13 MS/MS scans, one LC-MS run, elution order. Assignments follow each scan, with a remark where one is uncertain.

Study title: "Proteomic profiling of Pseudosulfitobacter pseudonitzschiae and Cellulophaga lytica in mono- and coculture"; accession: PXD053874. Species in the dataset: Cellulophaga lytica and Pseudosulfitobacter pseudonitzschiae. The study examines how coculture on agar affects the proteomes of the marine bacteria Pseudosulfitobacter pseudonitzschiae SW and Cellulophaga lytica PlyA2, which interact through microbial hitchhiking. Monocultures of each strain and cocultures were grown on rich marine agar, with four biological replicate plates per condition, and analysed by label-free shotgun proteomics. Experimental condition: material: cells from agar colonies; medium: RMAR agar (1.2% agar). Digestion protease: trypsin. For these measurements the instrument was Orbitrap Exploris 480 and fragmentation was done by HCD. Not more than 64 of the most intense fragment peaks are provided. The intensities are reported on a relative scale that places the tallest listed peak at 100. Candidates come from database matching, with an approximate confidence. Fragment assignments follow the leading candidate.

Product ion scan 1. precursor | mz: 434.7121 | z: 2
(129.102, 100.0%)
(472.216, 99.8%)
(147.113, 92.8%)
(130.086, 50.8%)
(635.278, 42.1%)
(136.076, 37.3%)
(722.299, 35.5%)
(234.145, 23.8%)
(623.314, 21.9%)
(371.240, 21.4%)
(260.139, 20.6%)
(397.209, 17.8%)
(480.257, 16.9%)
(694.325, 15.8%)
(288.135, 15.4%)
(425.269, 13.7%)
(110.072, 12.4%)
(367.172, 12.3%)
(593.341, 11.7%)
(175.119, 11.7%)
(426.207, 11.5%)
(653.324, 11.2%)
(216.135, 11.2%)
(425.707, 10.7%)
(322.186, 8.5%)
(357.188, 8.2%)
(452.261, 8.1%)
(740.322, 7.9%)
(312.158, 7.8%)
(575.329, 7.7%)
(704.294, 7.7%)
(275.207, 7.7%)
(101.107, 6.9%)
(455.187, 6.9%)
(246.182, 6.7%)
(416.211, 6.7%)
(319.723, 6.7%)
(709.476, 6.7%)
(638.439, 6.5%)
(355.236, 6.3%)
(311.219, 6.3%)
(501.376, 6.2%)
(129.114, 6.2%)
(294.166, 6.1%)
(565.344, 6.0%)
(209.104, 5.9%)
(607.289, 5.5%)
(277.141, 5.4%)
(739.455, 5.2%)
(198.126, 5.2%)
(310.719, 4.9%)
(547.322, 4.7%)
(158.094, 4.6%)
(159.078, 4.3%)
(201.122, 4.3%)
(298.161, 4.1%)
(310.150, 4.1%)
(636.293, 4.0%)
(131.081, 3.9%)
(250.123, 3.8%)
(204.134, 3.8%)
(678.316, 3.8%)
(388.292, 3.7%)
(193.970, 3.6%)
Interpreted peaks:
| m/z | ion |
|---|---|
| 129.102 | y1-H2O |
| 472.216 | b4 |
| 147.113 | y1 |
| 130.086 | y1-NH3 |
| 635.278 | b5 |
| 136.076 | immonium Y |
| 234.145 | y2 |
| 397.209 | y3 |
| 426.207 | parent-H2O++ 13C |
| 216.135 | y2-H2O |
| 425.707 | parent-H2O++ |
| 357.188 | b3 |
| 704.294 | b6-H2O |
| 101.107 | immonium K |
| 455.187 | b4-NH3 |
| 129.114 | a1 |
Putative IDs: {"RAEDYSK": "65%"}

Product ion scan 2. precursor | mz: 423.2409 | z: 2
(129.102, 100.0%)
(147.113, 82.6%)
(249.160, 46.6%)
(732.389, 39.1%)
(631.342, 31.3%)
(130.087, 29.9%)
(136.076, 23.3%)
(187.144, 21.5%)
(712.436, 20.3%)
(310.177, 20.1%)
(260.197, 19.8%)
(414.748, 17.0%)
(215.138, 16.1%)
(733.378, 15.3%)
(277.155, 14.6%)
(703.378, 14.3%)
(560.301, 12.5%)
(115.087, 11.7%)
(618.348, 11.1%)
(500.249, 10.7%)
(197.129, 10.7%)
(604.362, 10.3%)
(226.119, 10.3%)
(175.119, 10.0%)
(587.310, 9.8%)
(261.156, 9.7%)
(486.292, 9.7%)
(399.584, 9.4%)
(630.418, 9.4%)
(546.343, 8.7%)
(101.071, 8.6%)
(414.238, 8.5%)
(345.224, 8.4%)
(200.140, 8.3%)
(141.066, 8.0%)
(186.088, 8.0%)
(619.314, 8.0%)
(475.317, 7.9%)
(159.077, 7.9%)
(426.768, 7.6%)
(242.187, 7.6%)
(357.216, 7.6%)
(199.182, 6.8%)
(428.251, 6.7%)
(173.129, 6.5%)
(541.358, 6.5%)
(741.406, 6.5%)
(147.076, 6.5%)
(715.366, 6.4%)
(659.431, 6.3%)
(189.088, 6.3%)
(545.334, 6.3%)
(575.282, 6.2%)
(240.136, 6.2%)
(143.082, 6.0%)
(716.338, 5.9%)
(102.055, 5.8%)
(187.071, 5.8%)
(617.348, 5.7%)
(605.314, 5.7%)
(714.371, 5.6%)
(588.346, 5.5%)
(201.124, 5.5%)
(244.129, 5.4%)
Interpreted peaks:
| m/z | ion |
|---|---|
| 129.102 | y1-H2O |
| 147.113 | y1 |
| 732.389 | y7 |
| 631.342 | y6 |
| 130.087 | y1-NH3 |
| 187.144 | a2 |
| 215.138 | b2 |
| 560.301 | y5 |
| 197.129 | b2-H2O |
| 261.156 | y2 |
| 414.238 | parent-H2O++ |
| 357.216 | b4 |
| 715.366 | y7-NH3 |
| 102.055 | immonium E |
| 244.129 | y2-NH3 |
Putative IDs: {"ITAAEVNK": "95%"}

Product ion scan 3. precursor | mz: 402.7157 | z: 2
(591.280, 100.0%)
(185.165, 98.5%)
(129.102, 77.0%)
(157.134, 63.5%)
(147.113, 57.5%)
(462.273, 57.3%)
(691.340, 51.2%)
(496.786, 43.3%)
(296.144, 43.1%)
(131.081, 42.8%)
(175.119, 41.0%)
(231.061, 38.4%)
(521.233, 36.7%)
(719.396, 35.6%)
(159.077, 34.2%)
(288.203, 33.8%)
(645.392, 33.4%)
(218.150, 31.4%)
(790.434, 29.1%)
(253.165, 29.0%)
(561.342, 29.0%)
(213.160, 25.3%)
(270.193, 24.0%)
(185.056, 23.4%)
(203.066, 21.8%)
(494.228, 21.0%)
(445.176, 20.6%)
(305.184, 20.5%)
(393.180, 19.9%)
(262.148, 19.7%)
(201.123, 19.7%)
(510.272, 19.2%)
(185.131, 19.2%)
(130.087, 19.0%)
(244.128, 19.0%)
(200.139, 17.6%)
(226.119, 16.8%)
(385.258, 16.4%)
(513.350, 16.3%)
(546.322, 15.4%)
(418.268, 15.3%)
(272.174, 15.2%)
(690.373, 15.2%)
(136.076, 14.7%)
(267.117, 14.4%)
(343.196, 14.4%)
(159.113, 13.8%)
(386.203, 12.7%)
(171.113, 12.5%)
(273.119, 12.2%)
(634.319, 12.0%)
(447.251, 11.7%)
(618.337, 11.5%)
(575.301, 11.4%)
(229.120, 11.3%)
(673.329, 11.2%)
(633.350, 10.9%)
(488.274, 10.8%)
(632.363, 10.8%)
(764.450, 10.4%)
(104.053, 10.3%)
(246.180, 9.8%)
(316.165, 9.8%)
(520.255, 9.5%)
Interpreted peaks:
| m/z | ion |
|---|---|
| 691.340 | y7 |
| 175.119 | y1 |
| 521.233 | y5 |
| 262.148 | y2 |
| 171.113 | b2 |
| 634.319 | y6 |
| 673.329 | y7-H2O |
Putative IDs: {"IGIGSDSR": "85%"}

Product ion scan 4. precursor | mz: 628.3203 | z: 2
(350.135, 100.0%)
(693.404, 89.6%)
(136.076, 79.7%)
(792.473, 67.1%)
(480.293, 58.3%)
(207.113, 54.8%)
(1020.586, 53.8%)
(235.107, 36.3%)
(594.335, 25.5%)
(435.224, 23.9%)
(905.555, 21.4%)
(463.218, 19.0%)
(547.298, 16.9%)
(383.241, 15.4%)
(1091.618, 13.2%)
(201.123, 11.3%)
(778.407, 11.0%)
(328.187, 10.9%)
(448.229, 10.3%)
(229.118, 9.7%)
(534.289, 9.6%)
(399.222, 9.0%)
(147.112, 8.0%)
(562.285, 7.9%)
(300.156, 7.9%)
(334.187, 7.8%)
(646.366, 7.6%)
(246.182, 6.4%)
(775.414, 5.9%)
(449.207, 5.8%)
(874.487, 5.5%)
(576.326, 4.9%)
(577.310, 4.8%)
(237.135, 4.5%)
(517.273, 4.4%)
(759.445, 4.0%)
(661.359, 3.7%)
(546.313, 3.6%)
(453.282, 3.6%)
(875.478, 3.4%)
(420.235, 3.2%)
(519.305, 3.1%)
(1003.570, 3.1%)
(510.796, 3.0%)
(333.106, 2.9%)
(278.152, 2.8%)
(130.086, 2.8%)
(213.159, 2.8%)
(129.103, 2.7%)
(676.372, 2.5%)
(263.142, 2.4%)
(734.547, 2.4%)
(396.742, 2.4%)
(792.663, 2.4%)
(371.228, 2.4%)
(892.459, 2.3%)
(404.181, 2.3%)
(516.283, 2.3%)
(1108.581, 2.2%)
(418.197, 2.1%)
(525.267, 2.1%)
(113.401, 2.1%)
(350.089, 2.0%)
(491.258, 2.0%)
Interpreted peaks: nothing assigned
Putative IDs: no peptide assigned
Some peaks fit a peptide that may have been co-isolated: YADLVVNPHVK, charge 2, m/z 627.85; its peaks: y1 147.112, b2 235.107, y2 246.182, b3 350.135, y3 383.241, b4 463.218, y4 480.293, b5 562.285, y5 594.335, b6 661.359, y6 693.404, y7 792.473, y8 905.555, y9 1020.586, y10 1091.618, b10 1108.581

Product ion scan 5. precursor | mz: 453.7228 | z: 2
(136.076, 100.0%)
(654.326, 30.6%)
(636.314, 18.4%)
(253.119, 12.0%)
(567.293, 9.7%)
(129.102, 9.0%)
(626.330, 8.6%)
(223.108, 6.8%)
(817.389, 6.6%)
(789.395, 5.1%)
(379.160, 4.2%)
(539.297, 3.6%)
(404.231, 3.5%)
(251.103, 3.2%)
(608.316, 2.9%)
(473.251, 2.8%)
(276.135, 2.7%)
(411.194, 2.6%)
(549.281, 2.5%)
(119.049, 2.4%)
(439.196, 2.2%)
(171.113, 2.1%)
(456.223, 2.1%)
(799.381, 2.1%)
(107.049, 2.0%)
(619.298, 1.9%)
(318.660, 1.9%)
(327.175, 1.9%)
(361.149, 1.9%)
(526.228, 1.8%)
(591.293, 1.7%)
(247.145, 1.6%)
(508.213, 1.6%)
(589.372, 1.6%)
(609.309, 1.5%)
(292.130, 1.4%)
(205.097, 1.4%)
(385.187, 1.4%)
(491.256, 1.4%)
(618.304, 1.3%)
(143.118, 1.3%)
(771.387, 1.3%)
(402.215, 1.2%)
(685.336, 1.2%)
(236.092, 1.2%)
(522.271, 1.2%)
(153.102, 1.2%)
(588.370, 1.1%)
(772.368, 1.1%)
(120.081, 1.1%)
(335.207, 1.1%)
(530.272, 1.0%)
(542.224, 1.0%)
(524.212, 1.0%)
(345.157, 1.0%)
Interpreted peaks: nothing assigned
Putative IDs: unassigned

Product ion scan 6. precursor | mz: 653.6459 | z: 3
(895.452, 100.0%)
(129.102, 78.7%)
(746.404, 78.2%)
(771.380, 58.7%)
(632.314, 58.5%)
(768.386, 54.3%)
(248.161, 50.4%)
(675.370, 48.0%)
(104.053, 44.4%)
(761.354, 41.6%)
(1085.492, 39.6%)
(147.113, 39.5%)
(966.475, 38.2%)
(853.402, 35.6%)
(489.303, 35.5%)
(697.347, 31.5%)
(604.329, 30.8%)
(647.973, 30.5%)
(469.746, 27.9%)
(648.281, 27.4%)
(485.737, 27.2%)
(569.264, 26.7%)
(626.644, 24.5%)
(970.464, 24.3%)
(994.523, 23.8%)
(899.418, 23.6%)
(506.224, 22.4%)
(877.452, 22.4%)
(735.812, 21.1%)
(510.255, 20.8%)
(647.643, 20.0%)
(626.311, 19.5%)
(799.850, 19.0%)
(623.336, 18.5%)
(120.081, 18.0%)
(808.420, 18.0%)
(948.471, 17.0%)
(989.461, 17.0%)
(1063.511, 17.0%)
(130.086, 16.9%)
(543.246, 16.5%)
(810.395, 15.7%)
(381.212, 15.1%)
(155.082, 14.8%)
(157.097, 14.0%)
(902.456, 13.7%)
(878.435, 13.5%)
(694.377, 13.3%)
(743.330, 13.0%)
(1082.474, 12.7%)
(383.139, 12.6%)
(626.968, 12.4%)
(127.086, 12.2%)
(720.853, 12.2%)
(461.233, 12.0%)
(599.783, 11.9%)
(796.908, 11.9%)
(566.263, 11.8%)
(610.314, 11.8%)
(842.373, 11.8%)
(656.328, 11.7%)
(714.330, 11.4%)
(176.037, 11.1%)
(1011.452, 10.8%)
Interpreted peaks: nothing assigned
Putative IDs: not identified
Some peaks fit a peptide that may have been co-isolated: GVMLSHNNLVSNALESFK, charge 3, m/z 654.01; its peaks: y1 147.113, b2 157.097, y3 381.212, y4 510.255, y5 623.336, y6 694.377, y7 808.420, b8 853.402, y8 895.452, y9 994.523

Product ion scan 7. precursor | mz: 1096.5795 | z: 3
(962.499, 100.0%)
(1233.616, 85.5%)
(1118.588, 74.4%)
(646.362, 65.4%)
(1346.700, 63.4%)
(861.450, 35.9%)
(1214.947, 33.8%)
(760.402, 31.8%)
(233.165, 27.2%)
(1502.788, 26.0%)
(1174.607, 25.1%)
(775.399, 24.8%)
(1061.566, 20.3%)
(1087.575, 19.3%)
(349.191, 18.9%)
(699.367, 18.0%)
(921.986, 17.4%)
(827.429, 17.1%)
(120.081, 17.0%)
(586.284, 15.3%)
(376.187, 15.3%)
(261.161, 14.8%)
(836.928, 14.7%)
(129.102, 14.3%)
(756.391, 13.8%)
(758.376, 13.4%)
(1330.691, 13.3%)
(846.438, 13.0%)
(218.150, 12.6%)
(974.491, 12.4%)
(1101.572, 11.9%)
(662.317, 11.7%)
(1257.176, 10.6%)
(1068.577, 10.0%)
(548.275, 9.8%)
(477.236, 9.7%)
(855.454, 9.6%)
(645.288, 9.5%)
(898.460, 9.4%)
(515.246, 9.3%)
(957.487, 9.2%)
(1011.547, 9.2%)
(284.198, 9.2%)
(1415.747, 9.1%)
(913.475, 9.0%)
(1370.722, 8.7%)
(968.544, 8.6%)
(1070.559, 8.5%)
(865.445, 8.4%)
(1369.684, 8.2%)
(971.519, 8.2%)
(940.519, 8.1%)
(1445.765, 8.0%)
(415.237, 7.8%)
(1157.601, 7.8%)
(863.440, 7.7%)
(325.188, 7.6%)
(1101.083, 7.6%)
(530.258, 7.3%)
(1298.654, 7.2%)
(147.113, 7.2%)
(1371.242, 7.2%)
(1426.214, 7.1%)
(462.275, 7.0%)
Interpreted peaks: nothing assigned
Putative IDs: none found

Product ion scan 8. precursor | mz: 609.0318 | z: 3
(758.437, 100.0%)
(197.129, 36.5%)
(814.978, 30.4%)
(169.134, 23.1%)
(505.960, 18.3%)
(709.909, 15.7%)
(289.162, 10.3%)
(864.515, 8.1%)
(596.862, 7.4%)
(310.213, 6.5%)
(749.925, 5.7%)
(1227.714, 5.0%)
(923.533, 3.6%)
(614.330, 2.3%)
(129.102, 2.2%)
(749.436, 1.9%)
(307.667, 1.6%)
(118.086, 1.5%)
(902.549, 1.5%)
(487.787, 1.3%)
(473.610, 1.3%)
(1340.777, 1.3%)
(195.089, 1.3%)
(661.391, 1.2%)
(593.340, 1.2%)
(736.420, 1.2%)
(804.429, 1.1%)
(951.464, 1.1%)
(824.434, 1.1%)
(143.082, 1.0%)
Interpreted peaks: nothing assigned
Putative IDs: not identified

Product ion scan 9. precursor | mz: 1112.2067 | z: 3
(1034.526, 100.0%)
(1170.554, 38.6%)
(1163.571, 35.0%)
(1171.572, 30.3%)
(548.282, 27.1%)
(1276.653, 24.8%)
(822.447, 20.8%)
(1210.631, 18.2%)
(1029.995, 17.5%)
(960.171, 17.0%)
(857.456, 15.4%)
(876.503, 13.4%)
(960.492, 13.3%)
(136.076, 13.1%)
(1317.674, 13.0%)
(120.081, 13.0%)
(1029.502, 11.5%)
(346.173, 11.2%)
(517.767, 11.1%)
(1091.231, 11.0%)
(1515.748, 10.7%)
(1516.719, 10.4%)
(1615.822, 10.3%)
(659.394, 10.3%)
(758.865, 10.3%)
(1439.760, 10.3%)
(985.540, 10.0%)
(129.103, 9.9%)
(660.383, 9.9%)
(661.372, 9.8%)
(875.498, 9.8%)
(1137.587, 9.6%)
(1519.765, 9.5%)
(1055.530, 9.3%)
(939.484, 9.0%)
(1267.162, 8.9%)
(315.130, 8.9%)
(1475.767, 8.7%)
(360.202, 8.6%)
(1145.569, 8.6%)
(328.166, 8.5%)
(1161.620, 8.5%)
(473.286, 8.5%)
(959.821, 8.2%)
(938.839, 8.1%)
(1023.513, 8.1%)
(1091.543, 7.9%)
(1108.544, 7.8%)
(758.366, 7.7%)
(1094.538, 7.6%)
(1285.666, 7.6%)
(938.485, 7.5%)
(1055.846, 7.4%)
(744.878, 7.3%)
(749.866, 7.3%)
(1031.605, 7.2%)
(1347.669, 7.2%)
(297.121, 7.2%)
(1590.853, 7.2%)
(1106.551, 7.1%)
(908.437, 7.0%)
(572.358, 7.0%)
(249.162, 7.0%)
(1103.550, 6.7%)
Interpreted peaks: nothing assigned
Putative IDs: unknown

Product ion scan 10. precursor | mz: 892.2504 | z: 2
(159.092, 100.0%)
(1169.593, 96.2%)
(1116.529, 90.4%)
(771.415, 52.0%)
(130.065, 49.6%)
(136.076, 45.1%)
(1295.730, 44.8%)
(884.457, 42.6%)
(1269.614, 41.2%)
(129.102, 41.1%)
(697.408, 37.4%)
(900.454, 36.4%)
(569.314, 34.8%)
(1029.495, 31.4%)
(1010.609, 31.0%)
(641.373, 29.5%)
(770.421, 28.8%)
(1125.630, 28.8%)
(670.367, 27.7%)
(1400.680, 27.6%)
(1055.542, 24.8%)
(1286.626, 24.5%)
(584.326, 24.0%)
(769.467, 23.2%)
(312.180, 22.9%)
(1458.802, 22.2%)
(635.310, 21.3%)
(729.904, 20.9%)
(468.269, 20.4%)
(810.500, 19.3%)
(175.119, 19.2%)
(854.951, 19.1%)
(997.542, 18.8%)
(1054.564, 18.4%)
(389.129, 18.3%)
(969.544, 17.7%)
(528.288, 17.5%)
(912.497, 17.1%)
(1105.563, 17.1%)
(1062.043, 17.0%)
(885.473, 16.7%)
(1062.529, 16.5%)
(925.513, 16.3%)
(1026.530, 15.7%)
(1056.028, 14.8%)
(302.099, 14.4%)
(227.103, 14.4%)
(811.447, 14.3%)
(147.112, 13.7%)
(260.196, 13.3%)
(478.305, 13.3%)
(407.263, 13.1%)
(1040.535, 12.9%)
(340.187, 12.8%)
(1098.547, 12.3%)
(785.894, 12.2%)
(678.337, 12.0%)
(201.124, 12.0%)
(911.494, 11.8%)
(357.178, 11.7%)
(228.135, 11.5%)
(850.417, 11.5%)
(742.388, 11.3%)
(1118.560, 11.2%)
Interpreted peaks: nothing assigned
Putative IDs: unassigned
Some peaks fit a peptide that may have been co-isolated: GSLNRIENLGDWSADDLSYYGLDGAIKYAFLK, charge 4, m/z 891.95; its peaks: y1 147.112, y2 260.196, y3 407.263, y4 478.305, b5 528.288, b6 641.373, b7 770.421, b8 884.457, b9 997.542, y9 1010.609, b10 1054.564, y10 1125.630, b11 1169.593, y12 1295.730, y13 1458.802

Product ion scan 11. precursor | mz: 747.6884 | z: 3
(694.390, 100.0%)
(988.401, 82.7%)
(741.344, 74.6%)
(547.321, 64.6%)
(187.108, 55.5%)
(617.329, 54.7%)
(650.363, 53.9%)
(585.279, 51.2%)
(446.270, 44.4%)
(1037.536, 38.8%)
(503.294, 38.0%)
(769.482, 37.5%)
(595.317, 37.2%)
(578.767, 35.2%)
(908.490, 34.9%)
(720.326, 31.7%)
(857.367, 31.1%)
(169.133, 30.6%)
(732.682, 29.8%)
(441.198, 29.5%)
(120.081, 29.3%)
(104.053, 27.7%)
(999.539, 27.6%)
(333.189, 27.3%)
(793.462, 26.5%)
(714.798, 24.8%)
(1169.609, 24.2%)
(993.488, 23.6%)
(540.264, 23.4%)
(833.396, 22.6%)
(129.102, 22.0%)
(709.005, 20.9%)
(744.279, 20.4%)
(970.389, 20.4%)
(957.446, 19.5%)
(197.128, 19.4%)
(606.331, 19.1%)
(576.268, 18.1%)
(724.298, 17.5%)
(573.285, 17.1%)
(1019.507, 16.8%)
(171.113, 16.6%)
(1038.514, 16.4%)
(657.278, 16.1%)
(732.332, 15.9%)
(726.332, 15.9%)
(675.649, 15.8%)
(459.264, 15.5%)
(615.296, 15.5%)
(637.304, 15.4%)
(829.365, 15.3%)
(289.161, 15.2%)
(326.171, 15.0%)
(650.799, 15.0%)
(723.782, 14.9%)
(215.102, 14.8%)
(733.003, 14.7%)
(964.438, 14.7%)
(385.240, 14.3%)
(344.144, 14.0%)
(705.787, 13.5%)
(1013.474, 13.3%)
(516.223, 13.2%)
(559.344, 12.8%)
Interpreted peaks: nothing assigned
Putative IDs: unidentified

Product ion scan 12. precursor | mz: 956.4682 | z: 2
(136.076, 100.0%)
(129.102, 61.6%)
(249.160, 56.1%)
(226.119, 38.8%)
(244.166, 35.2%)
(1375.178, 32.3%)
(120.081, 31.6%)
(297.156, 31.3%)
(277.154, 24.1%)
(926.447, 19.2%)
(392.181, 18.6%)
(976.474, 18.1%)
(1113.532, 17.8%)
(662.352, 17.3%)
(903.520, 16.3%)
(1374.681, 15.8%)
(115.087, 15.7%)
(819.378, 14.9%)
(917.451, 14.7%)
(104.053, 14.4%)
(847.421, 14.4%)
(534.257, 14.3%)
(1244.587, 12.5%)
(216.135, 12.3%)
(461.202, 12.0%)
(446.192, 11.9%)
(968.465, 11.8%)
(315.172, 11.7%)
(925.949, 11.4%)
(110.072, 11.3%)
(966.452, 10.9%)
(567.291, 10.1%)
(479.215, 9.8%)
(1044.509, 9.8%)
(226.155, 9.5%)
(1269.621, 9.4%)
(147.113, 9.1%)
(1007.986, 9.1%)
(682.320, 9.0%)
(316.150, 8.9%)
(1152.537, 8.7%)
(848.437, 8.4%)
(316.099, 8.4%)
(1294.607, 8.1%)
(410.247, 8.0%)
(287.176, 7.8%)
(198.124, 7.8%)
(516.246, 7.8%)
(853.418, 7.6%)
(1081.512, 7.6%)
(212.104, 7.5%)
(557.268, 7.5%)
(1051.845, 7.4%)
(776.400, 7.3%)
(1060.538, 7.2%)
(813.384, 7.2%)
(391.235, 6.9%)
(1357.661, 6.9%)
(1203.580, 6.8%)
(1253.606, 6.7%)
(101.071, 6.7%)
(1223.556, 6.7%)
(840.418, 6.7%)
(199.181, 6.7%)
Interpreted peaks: nothing assigned
Putative IDs: none found

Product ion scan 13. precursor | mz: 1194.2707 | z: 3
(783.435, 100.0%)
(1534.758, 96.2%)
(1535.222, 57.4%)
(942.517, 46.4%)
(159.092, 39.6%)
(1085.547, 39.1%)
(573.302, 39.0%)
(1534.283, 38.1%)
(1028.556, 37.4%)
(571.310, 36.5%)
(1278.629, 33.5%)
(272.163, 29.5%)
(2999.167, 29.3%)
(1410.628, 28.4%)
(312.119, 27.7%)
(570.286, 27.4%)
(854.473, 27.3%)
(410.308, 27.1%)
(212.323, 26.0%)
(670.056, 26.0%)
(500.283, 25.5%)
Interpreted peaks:
| m/z | ion |
|---|---|
| 783.435 | y7 |
| 1085.547 | y11 |
| 573.302 | y5 |
| 1028.556 | y10 |
| 272.163 | b3 |
| 854.473 | y8 |
Putative IDs: {"SLAYYYLIDTFGKGVLATEENFGSSAPLPEATR": "60%"}